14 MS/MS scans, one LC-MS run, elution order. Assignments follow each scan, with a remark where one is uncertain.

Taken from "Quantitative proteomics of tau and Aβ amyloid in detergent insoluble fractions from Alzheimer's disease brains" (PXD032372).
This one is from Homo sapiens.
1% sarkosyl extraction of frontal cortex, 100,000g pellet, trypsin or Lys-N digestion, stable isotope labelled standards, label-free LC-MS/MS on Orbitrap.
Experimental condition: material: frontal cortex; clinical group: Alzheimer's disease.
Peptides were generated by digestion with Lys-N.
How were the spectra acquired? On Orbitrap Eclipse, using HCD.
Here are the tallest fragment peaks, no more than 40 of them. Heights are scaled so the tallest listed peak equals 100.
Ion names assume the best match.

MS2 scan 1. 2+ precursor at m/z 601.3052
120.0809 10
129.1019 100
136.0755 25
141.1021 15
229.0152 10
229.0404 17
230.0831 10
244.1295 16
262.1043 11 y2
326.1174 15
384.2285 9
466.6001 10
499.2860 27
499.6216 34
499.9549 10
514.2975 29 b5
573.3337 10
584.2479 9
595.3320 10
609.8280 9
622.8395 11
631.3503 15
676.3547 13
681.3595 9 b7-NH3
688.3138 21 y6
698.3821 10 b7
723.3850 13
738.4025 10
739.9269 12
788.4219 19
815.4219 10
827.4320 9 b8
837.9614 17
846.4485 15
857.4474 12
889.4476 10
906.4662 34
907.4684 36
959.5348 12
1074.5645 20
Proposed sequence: KNSAIPSELNE
Probability: 0.90

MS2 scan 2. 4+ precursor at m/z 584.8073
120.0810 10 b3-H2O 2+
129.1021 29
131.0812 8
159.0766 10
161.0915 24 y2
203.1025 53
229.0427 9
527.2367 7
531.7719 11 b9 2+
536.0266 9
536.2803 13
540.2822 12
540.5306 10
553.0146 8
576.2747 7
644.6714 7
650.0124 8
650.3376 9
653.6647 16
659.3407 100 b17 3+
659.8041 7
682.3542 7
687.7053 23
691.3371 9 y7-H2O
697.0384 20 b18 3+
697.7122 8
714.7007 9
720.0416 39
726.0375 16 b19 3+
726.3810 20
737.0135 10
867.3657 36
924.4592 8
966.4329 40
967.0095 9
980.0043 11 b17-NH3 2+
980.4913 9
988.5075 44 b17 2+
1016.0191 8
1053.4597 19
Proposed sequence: KGAYQDRDKPAQIRFSNISAA
Probability: 0.60

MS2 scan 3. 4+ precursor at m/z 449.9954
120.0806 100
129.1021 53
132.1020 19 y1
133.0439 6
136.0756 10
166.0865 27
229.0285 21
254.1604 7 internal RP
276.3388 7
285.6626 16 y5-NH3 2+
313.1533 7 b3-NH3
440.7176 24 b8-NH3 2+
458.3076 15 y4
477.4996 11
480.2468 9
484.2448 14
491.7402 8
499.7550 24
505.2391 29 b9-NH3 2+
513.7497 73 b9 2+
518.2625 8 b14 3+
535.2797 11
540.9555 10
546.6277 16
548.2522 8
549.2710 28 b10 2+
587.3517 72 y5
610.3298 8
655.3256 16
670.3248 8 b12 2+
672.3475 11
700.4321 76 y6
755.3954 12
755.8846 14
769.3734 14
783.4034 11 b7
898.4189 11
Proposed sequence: KNSRPEANEALERGLL
Probability: 0.90

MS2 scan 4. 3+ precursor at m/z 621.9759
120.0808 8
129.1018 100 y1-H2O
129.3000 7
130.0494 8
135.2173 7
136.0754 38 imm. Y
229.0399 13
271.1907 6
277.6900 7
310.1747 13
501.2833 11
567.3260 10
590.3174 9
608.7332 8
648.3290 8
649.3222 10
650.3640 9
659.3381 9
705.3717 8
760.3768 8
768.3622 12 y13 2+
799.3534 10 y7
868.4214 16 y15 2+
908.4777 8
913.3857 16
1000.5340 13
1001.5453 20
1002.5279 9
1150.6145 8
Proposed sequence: KSLYSMIKNDTSGEYK
Probability: 0.90

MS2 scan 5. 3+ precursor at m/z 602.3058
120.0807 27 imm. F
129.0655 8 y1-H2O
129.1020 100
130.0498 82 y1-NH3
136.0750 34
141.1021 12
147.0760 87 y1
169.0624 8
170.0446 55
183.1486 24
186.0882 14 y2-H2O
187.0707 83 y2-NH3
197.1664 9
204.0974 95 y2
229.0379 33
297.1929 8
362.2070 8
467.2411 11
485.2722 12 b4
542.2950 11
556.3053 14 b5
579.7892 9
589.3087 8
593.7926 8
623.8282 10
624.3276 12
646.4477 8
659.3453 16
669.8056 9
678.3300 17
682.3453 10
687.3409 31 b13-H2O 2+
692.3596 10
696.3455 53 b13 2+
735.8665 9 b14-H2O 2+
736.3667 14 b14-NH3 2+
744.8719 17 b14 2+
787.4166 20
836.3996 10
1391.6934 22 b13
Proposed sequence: KLNEAKEEFTSGGPLGQ
Probability: 0.90

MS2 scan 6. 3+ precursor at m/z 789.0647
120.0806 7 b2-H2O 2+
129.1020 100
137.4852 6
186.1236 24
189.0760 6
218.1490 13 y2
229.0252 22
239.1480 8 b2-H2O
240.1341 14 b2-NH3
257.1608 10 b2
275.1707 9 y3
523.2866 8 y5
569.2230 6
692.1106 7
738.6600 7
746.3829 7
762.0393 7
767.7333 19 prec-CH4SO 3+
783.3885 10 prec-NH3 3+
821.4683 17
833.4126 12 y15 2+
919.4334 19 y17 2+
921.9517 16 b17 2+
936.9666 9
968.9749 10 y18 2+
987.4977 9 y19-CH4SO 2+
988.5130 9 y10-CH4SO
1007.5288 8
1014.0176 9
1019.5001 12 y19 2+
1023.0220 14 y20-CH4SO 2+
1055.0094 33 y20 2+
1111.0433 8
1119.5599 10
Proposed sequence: KQATVGDINTERPGM(+15.99)LDFTGKA
Probability: 0.90

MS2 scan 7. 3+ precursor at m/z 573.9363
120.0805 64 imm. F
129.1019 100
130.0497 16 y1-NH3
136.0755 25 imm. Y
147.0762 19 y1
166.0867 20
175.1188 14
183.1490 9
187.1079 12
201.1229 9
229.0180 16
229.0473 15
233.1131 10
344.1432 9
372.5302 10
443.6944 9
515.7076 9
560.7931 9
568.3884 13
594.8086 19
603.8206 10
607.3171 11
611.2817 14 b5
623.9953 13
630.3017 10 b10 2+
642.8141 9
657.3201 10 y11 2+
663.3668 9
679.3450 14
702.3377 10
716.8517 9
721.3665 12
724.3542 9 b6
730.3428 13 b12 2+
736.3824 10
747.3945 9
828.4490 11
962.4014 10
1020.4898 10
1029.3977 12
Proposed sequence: KDYFGLTYRDAENQ
Probability: 0.90

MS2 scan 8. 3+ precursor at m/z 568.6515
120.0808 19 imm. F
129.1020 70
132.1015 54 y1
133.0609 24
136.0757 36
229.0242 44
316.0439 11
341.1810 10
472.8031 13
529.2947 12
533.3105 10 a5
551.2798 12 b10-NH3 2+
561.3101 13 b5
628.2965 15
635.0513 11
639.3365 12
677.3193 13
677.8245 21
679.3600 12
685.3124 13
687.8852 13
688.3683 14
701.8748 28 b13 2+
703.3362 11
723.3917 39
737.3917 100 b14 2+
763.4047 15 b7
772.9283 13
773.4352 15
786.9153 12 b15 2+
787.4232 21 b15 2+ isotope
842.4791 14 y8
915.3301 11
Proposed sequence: KGEFVTTVQQRGAAVI
Probability: 0.90

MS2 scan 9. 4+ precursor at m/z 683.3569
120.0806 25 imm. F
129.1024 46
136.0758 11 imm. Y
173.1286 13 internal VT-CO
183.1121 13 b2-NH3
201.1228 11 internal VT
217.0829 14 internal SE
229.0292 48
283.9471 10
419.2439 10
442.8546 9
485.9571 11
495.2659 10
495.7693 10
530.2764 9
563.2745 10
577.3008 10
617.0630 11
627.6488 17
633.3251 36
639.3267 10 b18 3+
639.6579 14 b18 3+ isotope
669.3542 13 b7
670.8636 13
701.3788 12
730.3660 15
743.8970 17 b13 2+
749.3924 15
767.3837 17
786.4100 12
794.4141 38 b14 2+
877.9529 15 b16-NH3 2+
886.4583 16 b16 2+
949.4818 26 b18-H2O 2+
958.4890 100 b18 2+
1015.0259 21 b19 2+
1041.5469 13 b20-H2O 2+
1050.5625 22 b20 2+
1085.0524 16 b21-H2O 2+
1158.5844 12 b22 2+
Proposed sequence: KASGPIDHYRITFTPSSGIASEVTVP
Probability: 0.90

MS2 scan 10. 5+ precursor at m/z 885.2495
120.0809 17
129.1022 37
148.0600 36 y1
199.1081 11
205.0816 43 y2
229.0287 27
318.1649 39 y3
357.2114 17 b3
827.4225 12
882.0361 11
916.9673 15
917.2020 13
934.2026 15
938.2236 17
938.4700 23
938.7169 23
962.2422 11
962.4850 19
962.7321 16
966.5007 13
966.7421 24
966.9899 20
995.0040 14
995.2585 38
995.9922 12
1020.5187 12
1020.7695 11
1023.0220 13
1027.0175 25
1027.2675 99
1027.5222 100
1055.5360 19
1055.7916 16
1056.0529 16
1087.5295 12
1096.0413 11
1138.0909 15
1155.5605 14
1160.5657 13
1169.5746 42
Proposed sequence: KLDPAQSASRENLLEEQGSIALRQEQIDNQYHSLLELGE
Probability: 0.60

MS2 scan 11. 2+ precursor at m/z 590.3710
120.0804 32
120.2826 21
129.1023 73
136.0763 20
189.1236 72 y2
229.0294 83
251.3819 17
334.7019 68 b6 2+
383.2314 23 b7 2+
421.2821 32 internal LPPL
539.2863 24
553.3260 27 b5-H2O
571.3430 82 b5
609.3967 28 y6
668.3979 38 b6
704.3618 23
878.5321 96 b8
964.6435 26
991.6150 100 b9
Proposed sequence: KIESLPPLLIG
Probability: 0.99

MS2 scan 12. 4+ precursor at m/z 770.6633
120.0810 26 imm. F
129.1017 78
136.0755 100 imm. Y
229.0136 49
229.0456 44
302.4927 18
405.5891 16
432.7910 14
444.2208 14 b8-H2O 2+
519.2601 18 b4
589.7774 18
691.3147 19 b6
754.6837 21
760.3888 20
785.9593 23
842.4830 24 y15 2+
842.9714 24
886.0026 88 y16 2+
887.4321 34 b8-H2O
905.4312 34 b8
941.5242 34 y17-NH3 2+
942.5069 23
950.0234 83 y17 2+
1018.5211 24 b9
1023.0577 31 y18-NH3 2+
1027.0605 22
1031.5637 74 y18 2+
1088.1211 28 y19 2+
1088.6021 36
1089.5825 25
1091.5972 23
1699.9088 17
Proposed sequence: KFQDGDLTLYQSNTILRHLGRTLGLYG
Probability: 0.90

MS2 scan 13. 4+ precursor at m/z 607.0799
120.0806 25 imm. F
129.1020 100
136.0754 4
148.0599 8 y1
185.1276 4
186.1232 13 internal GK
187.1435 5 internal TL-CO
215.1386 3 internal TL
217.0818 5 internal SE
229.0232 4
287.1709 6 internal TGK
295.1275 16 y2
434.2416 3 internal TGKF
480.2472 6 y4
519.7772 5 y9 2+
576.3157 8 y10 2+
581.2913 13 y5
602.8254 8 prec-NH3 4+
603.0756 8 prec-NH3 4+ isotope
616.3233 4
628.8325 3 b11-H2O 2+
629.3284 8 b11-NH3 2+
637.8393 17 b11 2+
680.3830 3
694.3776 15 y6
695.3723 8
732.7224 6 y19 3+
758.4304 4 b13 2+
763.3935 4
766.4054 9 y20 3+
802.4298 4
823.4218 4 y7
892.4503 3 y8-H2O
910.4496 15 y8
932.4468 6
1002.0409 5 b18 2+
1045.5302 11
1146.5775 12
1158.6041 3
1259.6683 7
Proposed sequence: KTLFGRDLLDDLKSELTGKFE
Probability: 0.99

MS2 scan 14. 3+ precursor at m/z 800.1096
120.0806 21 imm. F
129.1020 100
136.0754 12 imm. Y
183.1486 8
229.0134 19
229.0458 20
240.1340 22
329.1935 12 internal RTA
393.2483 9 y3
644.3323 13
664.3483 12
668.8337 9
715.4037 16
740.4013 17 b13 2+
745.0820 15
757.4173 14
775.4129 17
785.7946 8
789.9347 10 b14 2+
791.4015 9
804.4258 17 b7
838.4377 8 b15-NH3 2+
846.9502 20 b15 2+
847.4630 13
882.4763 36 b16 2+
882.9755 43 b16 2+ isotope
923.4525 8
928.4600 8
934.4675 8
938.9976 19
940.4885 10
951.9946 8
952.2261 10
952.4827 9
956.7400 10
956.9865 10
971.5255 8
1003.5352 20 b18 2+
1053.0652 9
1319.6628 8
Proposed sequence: KYNLGLDLRTAAYVNAIEKVF
Probability: 0.90